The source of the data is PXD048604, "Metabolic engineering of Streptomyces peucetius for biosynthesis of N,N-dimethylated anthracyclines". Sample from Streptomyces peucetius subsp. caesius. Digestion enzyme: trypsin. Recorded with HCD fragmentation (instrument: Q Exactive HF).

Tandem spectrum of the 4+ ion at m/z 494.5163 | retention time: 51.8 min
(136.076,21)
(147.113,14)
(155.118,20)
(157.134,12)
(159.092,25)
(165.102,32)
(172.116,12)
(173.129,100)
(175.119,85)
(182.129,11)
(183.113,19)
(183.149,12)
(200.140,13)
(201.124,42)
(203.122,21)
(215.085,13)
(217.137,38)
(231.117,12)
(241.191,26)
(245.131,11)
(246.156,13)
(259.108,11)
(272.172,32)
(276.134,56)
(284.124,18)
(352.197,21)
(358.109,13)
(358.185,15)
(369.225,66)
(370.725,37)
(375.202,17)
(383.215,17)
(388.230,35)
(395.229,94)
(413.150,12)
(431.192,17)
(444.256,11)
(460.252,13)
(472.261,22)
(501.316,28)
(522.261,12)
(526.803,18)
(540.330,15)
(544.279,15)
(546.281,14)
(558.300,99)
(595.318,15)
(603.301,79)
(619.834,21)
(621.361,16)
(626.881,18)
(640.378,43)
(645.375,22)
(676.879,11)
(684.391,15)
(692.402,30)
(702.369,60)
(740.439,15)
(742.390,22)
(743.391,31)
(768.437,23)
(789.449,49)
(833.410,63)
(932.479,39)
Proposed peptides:
1. SLSRNPLFQVMVGYHAR (very strong)
Modified residues: none; Calculated monoisotopic mass: 1974.0258 Da; Precursor error: +5.2 ppm; Source protein: Amino acid adenylation domain-containing protein (OGH68_30815, A0ABY6IFC3); Taxon: Streptomyces peucetius; Residues whose order the peaks leave open: S1-L2, S3-R4, P6-L7, F8-Q9
Identified fragments:
(136.076,21) = imm Y
(147.113,14) = unassigned
(155.118,20) = unassigned
(157.134,12) = unassigned
(159.092,25) = unassigned
(165.102,32) = unassigned
(172.116,12) = unassigned
(173.129,100) = a2
(175.119,85) = y1
(182.129,11) = unassigned
(183.113,19) = b2-H2O
(183.149,12) = unassigned
(200.140,13) = unassigned
(201.124,42) = b2
(203.122,21) = unassigned
(215.085,13) = unassigned
(217.137,38) = unassigned
(231.117,12) = unassigned
(241.191,26) = unassigned
(245.131,11) = unassigned
(246.156,13) = y2
(259.108,11) = unassigned
(272.172,32) = unassigned
(276.134,56) = unassigned
(284.124,18) = unassigned
(352.197,21) = unassigned
(358.109,13) = unassigned
(358.185,15) = int SRN
(369.225,66) = unassigned
(370.725,37) = unassigned
(375.202,17) = int FQV
(383.215,17) = y3
(388.230,35) = unassigned
(395.229,94) = unassigned
(413.150,12) = unassigned
(431.192,17) = unassigned
(444.256,11) = b4
(460.252,13) = unassigned
(472.261,22) = unassigned
(501.316,28) = unassigned
(522.261,12) = y9-NH3²⁺
(526.803,18) = unassigned
(540.330,15) = unassigned
(544.279,15) = unassigned
(546.281,14) = y4
(558.300,99) = b5
(595.318,15) = unassigned
(603.301,79) = y5
(619.834,21) = unassigned
(621.361,16) = unassigned
(626.881,18) = unassigned
(640.378,43) = unassigned
(645.375,22) = unassigned
(676.879,11) = unassigned
(684.391,15) = unassigned
(692.402,30) = unassigned
(702.369,60) = y6
(740.439,15) = a7
(742.390,22) = unassigned
(743.391,31) = unassigned
(768.437,23) = b7
(789.449,49) = unassigned
(833.410,63) = y7
(932.479,39) = y8